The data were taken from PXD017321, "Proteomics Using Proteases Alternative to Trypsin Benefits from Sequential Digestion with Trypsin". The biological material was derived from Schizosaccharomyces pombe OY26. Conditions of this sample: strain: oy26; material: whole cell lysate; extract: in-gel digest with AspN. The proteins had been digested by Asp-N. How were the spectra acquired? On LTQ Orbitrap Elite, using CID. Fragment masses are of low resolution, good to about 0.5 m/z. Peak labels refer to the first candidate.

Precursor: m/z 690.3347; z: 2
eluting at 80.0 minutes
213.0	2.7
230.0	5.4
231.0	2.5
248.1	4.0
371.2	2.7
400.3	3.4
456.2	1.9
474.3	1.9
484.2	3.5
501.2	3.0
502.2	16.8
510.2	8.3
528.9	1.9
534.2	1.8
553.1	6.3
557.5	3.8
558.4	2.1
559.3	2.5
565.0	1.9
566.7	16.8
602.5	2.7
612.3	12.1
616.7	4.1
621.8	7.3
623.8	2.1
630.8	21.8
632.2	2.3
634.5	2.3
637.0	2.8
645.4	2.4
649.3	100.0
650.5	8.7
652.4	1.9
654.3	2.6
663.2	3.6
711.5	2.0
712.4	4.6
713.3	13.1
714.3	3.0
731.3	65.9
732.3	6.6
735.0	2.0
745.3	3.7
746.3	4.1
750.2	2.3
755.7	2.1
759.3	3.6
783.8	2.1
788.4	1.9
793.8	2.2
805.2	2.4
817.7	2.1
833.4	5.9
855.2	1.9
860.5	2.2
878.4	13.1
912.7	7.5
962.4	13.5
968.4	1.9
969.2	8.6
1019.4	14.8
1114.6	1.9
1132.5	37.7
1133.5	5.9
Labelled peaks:
ion	m/z
y2+ +QT	248.1
y7+	731.3
y8+ +F	878.4
b3+ +DRV	371.2
b4+ +M	502.2
b5+ +F	649.3
b6+ +P	746.3
b7+ +S	833.4
b8+ +E	962.4
b9+ +G	1019.4
b9++	510.2
b10+ +I	1132.5
b10++	566.7
b11++ +Q	630.8
y2-H2O+	230.0
y4-H2O+	400.3
y7-H2O+	713.3
y8-H2O+	860.5
b4-H2O+	484.2
b5-NH3+	632.2
b10-H2O+	1114.6
y7+ iso1	732.3
b10+ iso1	1133.5
Call: DRVMFPSEGIQT
Certainty: 99%
Other candidates: none close
Monoisotopic mass: 1378.6551 Da
Precursor mass error: -0.2 ppm
Backbone bonds with an ion: 9 of 11
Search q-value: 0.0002
Source protein: Fatty acid synthase subunit alpha (fas2, Q10289)
Protein positions: 1581-1592
Precursor neutral mass: 1378.655 Da